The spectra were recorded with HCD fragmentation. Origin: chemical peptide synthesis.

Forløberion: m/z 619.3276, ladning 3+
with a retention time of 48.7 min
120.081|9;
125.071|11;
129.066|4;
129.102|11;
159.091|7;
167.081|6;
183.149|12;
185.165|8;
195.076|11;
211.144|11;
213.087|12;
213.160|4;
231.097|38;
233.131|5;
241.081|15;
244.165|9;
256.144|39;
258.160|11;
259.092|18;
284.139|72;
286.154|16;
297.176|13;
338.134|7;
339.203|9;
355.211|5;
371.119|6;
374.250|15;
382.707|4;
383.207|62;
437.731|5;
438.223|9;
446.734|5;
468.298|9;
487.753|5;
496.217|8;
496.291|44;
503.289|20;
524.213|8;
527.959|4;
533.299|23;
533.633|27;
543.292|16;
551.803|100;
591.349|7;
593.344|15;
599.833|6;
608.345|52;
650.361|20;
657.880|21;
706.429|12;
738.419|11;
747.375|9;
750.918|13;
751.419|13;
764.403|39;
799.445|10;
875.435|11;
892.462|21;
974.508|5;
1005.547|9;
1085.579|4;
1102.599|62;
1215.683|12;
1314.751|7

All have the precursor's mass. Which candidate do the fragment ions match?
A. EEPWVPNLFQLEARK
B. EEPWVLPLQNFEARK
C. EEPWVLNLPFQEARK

B - EEPWVLPLQNFEARK. Match counts for b and y ions: 9 for A, 17 for B and 11 for C.

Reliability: very high
Assignments: 120.081 is immonium F, 129.102 is y1-H2O, 159.091 is immonium W, 183.149 is int(LP-CO), 185.165 is int(VL-CO), 211.144 is int(LP), 213.160 is int(VL), 231.097 is a2, 241.081 is b2-H2O, 256.144 is int(PW-CO), 258.160 is int(WV-CO), 259.092 is b2, 284.139 is int(PW), 286.154 is int(WV), 338.134 is b3-H2O, 339.203 is int(PLQ), 374.250 is y3, 382.707 is y6++, 383.207 is int(PWV), 437.731 is y7-H2O++, 438.223 is y7-NH3++, 446.734 is y7++, 496.291 is int(PWVL), 503.289 is y4, 524.213 is b4-H2O, 533.299 is y13+++, 533.633 is y13+++ isotope, 543.292 is y9-NH3++, 551.803 is y9++, 593.344 is int(PWVLP), 599.833 is y10-NH3++, 608.345 is y10++, 650.361 is y5, 657.880 is y11++, 706.429 is int(PWVLPL), 747.375 is y6-NH3, 750.918 is y12++, 751.419 is y12++ isotope, 764.403 is y6, 799.445 is y13++, 875.435 is y7-NH3, 892.462 is y7, 1005.547 is y8, 1085.579 is y9-NH3, 1102.599 is y9, 1215.683 is y10, 1314.751 is y11